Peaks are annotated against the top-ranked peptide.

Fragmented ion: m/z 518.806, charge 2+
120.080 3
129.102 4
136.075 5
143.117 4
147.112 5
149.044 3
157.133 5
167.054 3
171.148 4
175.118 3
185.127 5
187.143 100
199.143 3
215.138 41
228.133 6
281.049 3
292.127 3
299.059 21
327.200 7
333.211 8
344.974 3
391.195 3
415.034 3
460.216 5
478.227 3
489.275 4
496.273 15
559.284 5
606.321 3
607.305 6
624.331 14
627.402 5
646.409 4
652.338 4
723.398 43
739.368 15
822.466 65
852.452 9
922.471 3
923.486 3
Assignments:
147.11 → y1 +K
333.21 → y3 +SV
496.27 → y4 +Y
624.33 → y5 +Q
723.40 → y6 +V
822.47 → y7 +V
215.14 → b2 +TL
129.10 → y1-H2O
606.32 → y5-H2O
607.31 → y5-NH3
187.14 → a2
171.15 → int VV-CO
199.14 → int VV
228.13 → int VQ
292.13 → int QY
327.20 → int VVQ
391.20 → int VQY
478.23 → int VQYS
136.08 → imm Y
Likeliest peptide: TLVVQYSVK
Probability: 99%
Mods: none; Share of listed intensity explained: 75%; Backbone bonds with an ion: 6 of 8

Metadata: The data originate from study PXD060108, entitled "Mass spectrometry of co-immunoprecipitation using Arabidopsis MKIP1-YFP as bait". The origin of the sample is Arabidopsis thaliana. The sample: strain: Col-0; extract: anti-YFP co-immunoprecipitate. Digestion enzyme: trypsin. Recorded on Q Exactive. Fragment peaks have been charge-reduced to 1+ wherever their charge could be determined.